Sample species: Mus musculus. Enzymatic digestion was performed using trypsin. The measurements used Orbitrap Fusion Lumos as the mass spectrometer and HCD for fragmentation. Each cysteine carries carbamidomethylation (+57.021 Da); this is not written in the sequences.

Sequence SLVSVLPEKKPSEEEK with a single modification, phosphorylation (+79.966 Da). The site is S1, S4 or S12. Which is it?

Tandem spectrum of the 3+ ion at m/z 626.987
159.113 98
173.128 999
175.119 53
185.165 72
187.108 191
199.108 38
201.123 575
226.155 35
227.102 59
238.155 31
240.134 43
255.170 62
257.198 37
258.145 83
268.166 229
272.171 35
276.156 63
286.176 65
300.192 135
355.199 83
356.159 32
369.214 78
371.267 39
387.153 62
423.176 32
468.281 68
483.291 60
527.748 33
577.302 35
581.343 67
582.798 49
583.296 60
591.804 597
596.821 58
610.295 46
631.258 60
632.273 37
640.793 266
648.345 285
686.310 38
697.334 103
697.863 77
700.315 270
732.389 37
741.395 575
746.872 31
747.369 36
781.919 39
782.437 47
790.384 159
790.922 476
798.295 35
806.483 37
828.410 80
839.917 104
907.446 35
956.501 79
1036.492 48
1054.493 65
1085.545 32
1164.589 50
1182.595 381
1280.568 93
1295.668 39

Assigned site S12: SLVSVLPEKKPS[Phospho]EEEK. Compatible with y(10)++ at 640.793, y(11)++ at 697.334 and y(10) at 1280.568: S12. Not compatible: S4. What is seen for b(2) at 201.123, y(10)++ at 640.793 and y(13)++ at 790.384 fits S12 and does not fit S1.

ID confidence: confident, 99%
Ions assigned: a(2) = 173.128 | y(10)-H3PO4++ = 591.804 | y(13)-H3PO4++ = 741.395 | b(2) = 201.123 | y(14)-H3PO4++ = 790.922 | y(10)-H3PO4 = 1182.595 | y(11)-H3PO4++ = 648.345 | y(6)-H3PO4 = 700.315 | y(10)++ = 640.793 | internal-VSV-H2O = 268.166 | internal-VS = 187.108 | y(13)++ = 790.384 | b(3) = 300.192 | y(14)++ = 839.917 | y(11)++ = 697.334 | internal-VS-CO = 159.113 | y(10) = 1280.568 | y(2)-H2O = 258.145 | internal-PEK = 355.199 | y(7)-H3PO4 = 828.410 | y(8)-H3PO4 = 956.501 | b(4)-H2O = 369.214 | b(5)-H2O = 468.281 | b(11)-NH3++ = 581.343 | y(8) = 1054.493 | internal-VSV = 286.176 | y(2) = 276.156 | internal-PEKK = 483.291 | internal-PE = 227.102 | y(11)-H3PO4 = 1295.668 | internal-PE-CO = 199.108 | internal-KK = 257.198 | y(10)-NH3++ = 632.273 | y(12)++ iso1 = 747.369 | y(6) = 798.295 | internal-KP = 226.155 | y(8)++ = 527.748 | y(9)-H3PO4 = 1085.545 | y(12)++ = 746.872